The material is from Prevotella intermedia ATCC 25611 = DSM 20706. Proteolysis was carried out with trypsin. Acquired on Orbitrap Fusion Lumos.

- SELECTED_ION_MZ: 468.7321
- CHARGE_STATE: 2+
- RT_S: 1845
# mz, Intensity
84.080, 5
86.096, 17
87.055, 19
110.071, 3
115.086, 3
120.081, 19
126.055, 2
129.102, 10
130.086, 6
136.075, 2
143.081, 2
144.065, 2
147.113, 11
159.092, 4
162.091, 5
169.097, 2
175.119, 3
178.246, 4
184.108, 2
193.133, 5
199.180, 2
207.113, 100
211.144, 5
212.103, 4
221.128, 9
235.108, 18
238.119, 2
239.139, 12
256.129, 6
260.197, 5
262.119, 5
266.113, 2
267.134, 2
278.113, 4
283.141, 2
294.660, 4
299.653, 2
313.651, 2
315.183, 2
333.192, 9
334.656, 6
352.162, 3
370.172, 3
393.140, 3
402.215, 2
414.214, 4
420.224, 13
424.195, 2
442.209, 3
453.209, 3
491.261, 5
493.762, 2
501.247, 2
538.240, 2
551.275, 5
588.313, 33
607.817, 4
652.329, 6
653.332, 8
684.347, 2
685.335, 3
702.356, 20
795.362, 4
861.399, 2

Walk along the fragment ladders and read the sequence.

The precursor ion (m/z 468.7321, charge 2+) has a neutral mass of 935.450 Da.

y ladder (C-terminus first), start = water + proton (19.018):
y1 147.113: +128.095 = K
y2 333.192: +186.079 = W
y3 420.224: +87.032 = S
y4 491.261: +71.037 = A
y5 588.313: +97.052 = P
y6 702.356: +114.043 = N
Beyond the last y ion, up to the whole peptide (MH+): 234.10 = a mass that would fit A + Y, or F + S, or H + P

Partial sequence: {234.10}NPASWK.

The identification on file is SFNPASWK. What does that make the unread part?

234.10 = SF (calculated 234.100)
Peptide mass: 935.450 Da (calculated).

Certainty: 99%
Identified fragments: imm(K-NH3) = 84.080 | imm(N) = 87.055 | imm(F) = 120.081 | y1-H2O = 129.102 | y1-NH3 = 130.086 | y1 = 147.113 | imm(W) = 159.092 | int. PA = 169.097 | int. NP-CO = 184.108 | a2 = 207.113 | int. NP = 212.103 | b2 = 235.108 | int. PAS-H2O = 238.119 | int. PAS = 256.129 | int. FN = 262.119 | int. NPA = 283.141 | y5(2+) = 294.660 | y2-H2O = 315.183 | y2 = 333.192 | int. NPAS = 370.172 | y3-H2O = 402.215 | y3 = 420.224 | int. PASW = 442.209 | y4 = 491.261 | y5 = 588.313 | y6-H2O = 684.347 | y6-NH3 = 685.335 | y6 = 702.356